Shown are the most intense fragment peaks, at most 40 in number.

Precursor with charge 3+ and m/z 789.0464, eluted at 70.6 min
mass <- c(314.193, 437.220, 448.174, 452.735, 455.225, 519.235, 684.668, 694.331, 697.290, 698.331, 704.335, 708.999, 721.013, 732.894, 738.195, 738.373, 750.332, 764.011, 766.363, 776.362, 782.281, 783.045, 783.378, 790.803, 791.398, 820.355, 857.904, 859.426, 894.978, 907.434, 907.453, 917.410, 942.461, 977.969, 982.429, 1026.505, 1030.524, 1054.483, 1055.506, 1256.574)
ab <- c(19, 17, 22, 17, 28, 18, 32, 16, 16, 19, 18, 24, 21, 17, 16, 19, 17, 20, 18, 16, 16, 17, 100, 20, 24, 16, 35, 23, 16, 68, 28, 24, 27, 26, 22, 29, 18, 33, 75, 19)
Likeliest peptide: QQGPAAVDAVNIFHPYFYGDR
Match probability: 90%
Modifications: none | Molecular formula: C109H153N29O31 | Calculated monoisotopic mass: 2364.1287 Da | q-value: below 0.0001 | Protein: WD repeat- and FYVE domain-containing protein 4 (WDFY4, Q6ZS81) | Protein positions: 2764-2784
Fragment matches: y8-NH3(2+) = 519.235; y18(3+) = 684.668; b8-NH3 = 750.332; parent-H2O(3+) = 783.045; parent-NH3(3+) = 783.378; y6 = 820.355; y7 = 917.410; y16(2+) = 942.461; y17(2+) = 977.969; y18(2+) = 1026.505; y8 = 1054.483

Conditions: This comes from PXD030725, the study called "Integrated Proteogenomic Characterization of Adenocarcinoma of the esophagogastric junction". Species: Homo sapiens. Recorded for this sample: material: esophagogastric junction tissue. The proteins underwent trypsin digestion. Mass spectrometer: autoflex.